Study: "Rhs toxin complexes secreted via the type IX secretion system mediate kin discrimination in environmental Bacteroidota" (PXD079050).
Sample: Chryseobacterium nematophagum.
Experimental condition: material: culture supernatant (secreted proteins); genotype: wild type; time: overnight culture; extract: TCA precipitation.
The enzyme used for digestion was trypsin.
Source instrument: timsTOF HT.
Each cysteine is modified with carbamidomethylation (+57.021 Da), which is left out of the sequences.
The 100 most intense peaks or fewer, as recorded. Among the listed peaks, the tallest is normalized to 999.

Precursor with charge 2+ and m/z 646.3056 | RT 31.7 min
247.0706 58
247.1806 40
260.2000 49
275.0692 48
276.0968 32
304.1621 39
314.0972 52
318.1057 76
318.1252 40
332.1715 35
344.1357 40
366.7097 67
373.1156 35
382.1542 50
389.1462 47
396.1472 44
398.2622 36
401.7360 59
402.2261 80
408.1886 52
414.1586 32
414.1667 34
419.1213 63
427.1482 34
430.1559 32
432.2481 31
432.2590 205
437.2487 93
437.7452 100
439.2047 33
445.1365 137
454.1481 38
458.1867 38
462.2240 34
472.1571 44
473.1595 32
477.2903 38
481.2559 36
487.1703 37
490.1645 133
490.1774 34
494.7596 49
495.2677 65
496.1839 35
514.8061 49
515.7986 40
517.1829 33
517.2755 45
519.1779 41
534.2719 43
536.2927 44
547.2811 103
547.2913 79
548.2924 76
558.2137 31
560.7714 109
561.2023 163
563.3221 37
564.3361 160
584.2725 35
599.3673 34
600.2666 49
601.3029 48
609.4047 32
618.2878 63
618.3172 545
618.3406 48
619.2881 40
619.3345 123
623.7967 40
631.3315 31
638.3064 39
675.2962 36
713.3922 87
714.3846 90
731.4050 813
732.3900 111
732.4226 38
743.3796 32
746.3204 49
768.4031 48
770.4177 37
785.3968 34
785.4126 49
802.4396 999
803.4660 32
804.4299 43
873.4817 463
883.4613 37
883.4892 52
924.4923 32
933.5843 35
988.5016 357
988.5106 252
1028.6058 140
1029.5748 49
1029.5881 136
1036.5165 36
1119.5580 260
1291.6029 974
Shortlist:
* GDMDAALADKER | 99%
Modified residues: none
Theoretical neutral mass: 1290.5874 Da
Explained intensity: 57%
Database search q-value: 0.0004
Protein: Gliding motility lipoprotein GldK (gldK, A0A3M7L8S6)
Location: 218-229
Protein's organism: Chryseobacterium nematophagum
Neutral mass: 1290.597 Da
Specificity: one end was not made by the enzyme
Stretches of unproven order: G1-D2, E11-R12
Assignments: 304.16 -> y_2 +ER | 432.26 -> y_3 +K | 547.28 -> y_4 +D | 618.32 -> y_5 +A | 731.41 -> y_6 +L | 802.44 -> y_7 +A | 873.48 -> y_8 +A | 437.25 -> y_8^2 | 988.50 -> y_9 +D | 494.76 -> y_9^2 | 1119.56 -> y_10 +M | 419.12 -> b_4 | 490.16 -> b_5 +A | 561.20 -> b_6 +A | 601.30 -> y_5-NH3 | 713.39 -> y_6-H2O | 714.38 -> y_6-NH3 | 785.41 -> y_7-NH3 | 472.16 -> b_5-H2O | 276.10 -> a_3 | 1291.60 -> prec